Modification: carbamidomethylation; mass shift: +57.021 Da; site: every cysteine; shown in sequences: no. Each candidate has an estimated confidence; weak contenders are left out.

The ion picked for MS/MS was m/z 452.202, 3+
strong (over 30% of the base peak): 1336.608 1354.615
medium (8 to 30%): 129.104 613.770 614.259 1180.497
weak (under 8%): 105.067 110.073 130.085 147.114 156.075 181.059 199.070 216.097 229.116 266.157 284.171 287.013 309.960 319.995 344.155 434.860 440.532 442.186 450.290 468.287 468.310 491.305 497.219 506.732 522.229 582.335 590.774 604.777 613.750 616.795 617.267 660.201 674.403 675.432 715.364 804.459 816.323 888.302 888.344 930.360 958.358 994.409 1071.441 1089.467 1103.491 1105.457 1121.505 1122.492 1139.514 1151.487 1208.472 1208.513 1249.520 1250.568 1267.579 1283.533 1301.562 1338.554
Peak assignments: 147.11 y1; 284.17 y2; 468.29 y4; 582.34 y5; 1139.51 y9; 1267.58 y10; 216.10 b2; 344.16 b3; 660.20 b5; 958.36 b8; 1071.44 b9; 1208.51 b10; 130.09 y1-NH3; 497.22 y8-H2O^2; 1121.51 y9-H2O; 1122.49 y9-NH3; 1250.57 y10-NH3; 199.07 b2-NH3; 930.36 a8; 1180.50 a10; 110.07 immonium H
Suggested sequence: SQQYDLNALHK and a calcium ion in place of two protons (+37.947 Da), position not fixed by the fragments
Match probability: 90%
Measured neutral mass: 1353.584 Da

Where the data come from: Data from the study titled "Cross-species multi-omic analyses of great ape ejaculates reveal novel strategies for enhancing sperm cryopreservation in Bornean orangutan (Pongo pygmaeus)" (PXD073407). The study covers Pan troglodytes and Pongo pygmaeus. The sample: material: seminal plasma. Proteins were digested with trypsin. Instrument for these spectra: Orbitrap Fusion.